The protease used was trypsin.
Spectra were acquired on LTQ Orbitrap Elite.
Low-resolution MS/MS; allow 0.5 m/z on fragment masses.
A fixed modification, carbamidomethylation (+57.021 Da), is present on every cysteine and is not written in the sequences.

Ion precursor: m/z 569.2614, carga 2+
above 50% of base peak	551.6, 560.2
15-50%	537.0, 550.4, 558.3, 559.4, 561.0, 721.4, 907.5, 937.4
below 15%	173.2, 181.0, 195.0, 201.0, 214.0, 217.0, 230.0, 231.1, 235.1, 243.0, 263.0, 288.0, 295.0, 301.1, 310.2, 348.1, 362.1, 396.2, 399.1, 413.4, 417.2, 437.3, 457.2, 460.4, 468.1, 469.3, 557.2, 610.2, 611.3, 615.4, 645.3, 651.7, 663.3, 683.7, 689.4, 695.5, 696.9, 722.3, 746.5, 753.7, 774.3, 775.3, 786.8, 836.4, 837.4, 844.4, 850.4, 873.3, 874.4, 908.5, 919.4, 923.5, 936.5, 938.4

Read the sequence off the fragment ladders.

Precursor m/z 569.2614, charge 2+, neutral mass 1136.508 Da.

y ladder from the C-terminus, baseline water + proton = 19.018:
y 181.0: +162.0 = an unread stretch
y 310.2: +129.2 = E
y 457.2: +147.0 = F
y 558.3: +101.1 = T
y 721.4: +163.1 = Y
y 850.4: +129.0 = E
y 937.4: +87.0 = S
Going from the last y ion to the whole peptide (MH+): 200.1 = a gap (could be A + E, or L/I + S, or T + V, in either order)

The b ions, taken from the N-terminus, build up from a proton (1.007):
b2 201.0: +200.0 = a gap (could be A + E, or L/I + S, or T + V, in either order)
b3 288.0: +87.0 = S
b4 417.2: +129.2 = E

The steps fix [gap 200.0]SEYTFE[gap 162.0], where a mass stands for residues that they leave open.

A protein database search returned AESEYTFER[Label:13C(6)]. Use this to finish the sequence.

200.0: AE, 200.080 by calculation
162.0: R[Label:13C(6)], 162.121 by calculation
The whole peptide comes to 1136.508 Da, against 1136.508 measured.

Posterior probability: 99%
Peak labels: 173.2 is a2, 181.0 is y1, 201.0 is b2, 288.0 is b3, 310.2 is y2, 399.1 is b4-18, 417.2 is b4, 457.2 is y3, 460.4 is y7-18(2+), 469.3 is y7(2+), 558.3 is y4, 560.2 is precursor-18(2+), 663.3 is b6-18, 721.4 is y5, 722.3 is y5+i, 850.4 is y6, 919.4 is y7-18, 937.4 is y7, 938.4 is y7+i